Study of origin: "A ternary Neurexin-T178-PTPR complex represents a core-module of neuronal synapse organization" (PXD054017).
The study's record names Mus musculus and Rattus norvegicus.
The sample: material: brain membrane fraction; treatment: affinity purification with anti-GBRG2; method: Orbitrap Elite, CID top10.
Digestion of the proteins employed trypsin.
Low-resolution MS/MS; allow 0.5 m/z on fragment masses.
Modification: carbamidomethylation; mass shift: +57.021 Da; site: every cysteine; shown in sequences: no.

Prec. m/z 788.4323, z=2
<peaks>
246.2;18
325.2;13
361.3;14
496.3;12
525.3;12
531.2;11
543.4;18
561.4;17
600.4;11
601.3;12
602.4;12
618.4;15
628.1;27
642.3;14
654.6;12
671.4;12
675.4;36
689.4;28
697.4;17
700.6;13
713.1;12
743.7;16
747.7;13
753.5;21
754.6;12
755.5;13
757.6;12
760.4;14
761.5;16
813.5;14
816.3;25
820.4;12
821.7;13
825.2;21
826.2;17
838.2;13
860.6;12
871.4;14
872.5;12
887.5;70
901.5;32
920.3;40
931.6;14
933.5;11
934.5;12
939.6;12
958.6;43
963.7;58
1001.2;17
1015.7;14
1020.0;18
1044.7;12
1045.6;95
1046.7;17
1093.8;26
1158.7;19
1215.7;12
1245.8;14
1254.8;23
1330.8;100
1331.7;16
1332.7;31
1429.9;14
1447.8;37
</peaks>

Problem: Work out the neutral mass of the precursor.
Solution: 1574.850 Da, which is the difference m/z − 1.00728 multiplied by 2.

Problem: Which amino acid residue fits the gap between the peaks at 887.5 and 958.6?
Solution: Spacing 71.1 -> alanine (A), residue mass 71.0.

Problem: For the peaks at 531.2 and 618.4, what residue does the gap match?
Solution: Gap: 87.2 | Match: serine (S) | Residue mass: 87.0

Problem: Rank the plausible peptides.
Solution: KDSSLSAVLNSIDVK 99%

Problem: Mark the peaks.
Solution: 1330.8 [b13], 1045.6 [y10], 887.5 [y8], 958.6 [y9], 1447.8 [y14], 675.4 [y6], 901.5 [b9], 1332.7 [y13], 689.4 [b7], 1158.7 [y11], 246.2 [y2], 561.4 [y5], 1046.7 [y10 M+1], 1331.7 [b13 M+1], 618.4 [b6], 1015.7 [b10], 361.3 [y3], 1245.8 [y12], 1429.9 [b14], 760.4 [a8], 671.4 [b7-H2O], 601.3 [b6-NH3], 1215.7 [b12], 600.4 [b6-H2O], 531.2 [b5]